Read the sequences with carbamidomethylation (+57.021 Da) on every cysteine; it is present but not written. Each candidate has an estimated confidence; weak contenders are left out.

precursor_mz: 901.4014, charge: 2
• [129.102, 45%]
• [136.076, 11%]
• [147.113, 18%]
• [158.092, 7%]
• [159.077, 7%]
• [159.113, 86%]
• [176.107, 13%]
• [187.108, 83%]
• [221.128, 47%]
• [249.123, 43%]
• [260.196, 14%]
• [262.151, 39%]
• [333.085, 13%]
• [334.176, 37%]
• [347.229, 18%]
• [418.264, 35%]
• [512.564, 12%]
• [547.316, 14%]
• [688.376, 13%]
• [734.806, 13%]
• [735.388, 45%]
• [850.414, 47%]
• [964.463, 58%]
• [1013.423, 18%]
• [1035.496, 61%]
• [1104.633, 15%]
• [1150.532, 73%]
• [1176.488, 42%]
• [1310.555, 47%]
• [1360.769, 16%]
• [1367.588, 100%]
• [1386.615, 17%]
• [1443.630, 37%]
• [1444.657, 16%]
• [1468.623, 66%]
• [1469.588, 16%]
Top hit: SVFTGCDANDSTEASLK
P(correct): 99%
Precursor mass error: +2.6 ppm
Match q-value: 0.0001
Protein: Uncharacterized protein (PANT1444_LOCUS5623, A0A7S0E964)
Position in protein: 256-272
Organism: Phaeocystis antarctica
Measured neutral mass: 1800.788 Da
Stretches of unproven order: S1-V2, S11-E13
Marked peaks: y_13 at 1367.588, a_2 at 159.113, b_2 at 187.108, y_11 at 1150.532, y_14 at 1468.623, y_10 at 1035.496, y_9 at 964.463, y_12 at 1310.555, y_8 at 850.414, internal FT-28 at 221.128, y_1-18 at 129.102, y_7 at 735.388, internal FT at 249.123, b_3 at 334.176, y_4 at 418.264, y_3 at 347.229, y_1 at 147.113, y_2 at 260.196, internal GCD at 333.085, internal TG at 159.077

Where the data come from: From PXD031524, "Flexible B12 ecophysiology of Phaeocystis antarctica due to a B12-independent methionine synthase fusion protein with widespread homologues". In terms of species, the sample is from Phaeocystis antarctica. The study examines how the Antarctic haptophyte Phaeocystis antarctica responds to a matrix of iron and vitamin B12 conditions, testing whether it requires B12. Cultures were analysed by label-free shotgun proteomics with proteogenomics, which detected a B12-independent methionine synthase fusion protein (MetE-fusion). enzyme=trypsin. Acquisition instrument: Q Exactive.